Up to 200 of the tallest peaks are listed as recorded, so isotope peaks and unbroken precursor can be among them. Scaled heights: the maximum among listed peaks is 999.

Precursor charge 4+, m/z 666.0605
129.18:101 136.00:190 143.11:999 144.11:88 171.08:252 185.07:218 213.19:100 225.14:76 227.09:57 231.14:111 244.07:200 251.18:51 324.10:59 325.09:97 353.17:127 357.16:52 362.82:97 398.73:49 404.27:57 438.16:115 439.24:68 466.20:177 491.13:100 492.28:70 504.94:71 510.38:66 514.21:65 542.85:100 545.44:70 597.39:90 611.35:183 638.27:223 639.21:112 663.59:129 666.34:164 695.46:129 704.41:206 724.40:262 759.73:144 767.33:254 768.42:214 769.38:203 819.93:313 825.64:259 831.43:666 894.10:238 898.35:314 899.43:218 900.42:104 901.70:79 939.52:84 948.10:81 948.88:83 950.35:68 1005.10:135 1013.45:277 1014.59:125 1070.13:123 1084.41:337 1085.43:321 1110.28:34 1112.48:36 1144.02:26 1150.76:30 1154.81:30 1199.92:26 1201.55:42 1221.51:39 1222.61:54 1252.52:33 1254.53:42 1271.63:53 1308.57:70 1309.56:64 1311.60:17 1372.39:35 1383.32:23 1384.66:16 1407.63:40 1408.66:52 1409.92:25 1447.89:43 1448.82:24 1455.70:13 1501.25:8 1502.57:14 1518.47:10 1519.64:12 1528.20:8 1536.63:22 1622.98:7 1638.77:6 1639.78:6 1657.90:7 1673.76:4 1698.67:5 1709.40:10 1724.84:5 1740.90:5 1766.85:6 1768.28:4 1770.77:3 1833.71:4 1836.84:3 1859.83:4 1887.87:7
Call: GLSGAHLMEQTEVSHWMEFSQTR (0.99)
Mods: none
Calculated mass: 2660.2112 Da
Precursor error: +0.7 ppm
Explained intensity: 48%
Bonds covered: 12 of 22
Taxon: Xenopus laevis
Precursor neutral mass: 2660.213 Da
Order taken from the database: G1-L2, S3-H6, M8-T11, M17-E18, Q21-R23
Peaks accounted for:
| m/z | ion |
|---|---|
| 143.11 | a2 |
| 831.43 | y21+++ |
| 1084.41 | y8 |
| 898.35 | y7 |
| 1013.45 | y16++ |
| 724.40 | b19+++ |
| 767.33 | y6 or b8 |
| 171.08 | b2 |
| 638.27 | y5 |
| 899.43 | y7 isotope |
| 704.41 | y11++ |
| 611.35 | y9++ |
| 759.73 | y12-H2O++ or y18+++ |
| 695.46 | y11-H2O++ |
| 1070.13 | y17++ |
| 639.21 | y5 isotope |
| 542.85 | y8++ |
| 491.13 | y4 |
| 948.10 | y15++ or b17++ |
| 1308.57 | y10 |
| 1309.56 | y10 isotope |
| 404.27 | y3 |
| 1254.53 | b12 |
| 1407.63 | y11 |
| 1221.51 | y9 |
| 1536.63 | y12 |

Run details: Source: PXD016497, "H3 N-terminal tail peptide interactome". The sample under study is from Xenopus laevis. Sample conditions: material: egg extract; extract: biotinylated H3.3 N-terminal tail peptide pull-down, streptavidin beads. Enzyme used for proteolysis: trypsin. Instrument used: Orbitrap Fusion. Fragmentation used: HCD. Fragment tolerance: 0.5 m/z.